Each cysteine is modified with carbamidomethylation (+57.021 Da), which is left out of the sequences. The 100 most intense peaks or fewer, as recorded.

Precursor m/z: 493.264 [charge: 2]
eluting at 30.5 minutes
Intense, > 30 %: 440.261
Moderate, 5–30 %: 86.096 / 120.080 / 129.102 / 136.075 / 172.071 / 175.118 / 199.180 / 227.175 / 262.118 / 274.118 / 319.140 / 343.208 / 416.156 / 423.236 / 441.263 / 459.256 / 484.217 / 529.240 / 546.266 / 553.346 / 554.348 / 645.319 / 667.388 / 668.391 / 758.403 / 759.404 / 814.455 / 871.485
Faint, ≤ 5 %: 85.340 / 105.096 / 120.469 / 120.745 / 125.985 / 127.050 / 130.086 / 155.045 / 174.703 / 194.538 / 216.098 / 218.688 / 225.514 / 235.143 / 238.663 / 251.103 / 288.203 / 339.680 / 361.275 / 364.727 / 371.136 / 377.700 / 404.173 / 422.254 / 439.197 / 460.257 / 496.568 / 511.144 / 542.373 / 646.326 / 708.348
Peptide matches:
#1 GNFNIPPAR, probability 0.99
Elemental formula: C44H68N14O12; Theoretical neutral mass: 984.5141 Da; Measured neutral mass: 984.513 Da
Identified fragments:
y1 175.12
y3 343.21
y4 440.26
y5 553.35
y6 667.39
y7 814.46
b2 172.07
b3 319.14
b5 546.27
y4-NH3 423.24
b2-NH3 155.05
b4-NH3 416.16
b5-NH3 529.24
int. NF 262.12
imm(L/I) 86.10
imm(F) 120.08
y4 isotope 441.26
y5 isotope 554.35
y6 isotope 668.39

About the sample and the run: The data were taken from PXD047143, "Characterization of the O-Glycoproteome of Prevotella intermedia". The sample was prepared from Prevotella intermedia ATCC 25611 = DSM 20706. Sample conditions: strain: ATCC 25611. Peptides were produced with trypsin as the protease. The peptides were measured on Orbitrap Fusion Lumos.